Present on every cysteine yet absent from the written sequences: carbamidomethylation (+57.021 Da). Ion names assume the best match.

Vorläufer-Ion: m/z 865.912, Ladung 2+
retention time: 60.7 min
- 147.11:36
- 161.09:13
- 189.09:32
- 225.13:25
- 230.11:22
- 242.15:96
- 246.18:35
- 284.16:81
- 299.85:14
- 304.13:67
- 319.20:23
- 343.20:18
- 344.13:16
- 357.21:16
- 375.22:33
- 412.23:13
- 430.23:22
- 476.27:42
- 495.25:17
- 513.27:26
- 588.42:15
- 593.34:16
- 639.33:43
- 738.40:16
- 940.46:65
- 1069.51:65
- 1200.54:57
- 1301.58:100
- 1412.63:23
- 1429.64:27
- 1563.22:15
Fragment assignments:
147.11: y1
246.18: y2
375.22: y3
476.27: y4
639.33: y5
738.40: y6
940.46: y8
1069.51: y9
1200.54: y10
1301.58: y11
1429.64: y12
189.09: b2
430.23: b4
357.21: y3-18
1412.63: y12-17
284.16: b3-18
513.27: b5-18
161.09: a2
230.11: internal QT
242.15: internal IQ
343.20: internal TIQ
Suggested sequence: STIQTMESDVYTEVK (high, 99%)
Modifications: none
Share of listed intensity explained: 80%
Protein: Cytoskeleton associated protein 4 (CKAP4, F1ME65)
Species: Bos taurus
Measured neutral mass: 1729.809 Da

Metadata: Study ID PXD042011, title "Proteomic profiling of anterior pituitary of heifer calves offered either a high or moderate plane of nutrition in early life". Sample from Bos taurus. Experimental condition: material: anterior pituitary; time: 21 weeks of age. The proteins underwent trypsin digestion. The peptide ions were fragmented by HCD; the mass spectrometer was Q Exactive HF.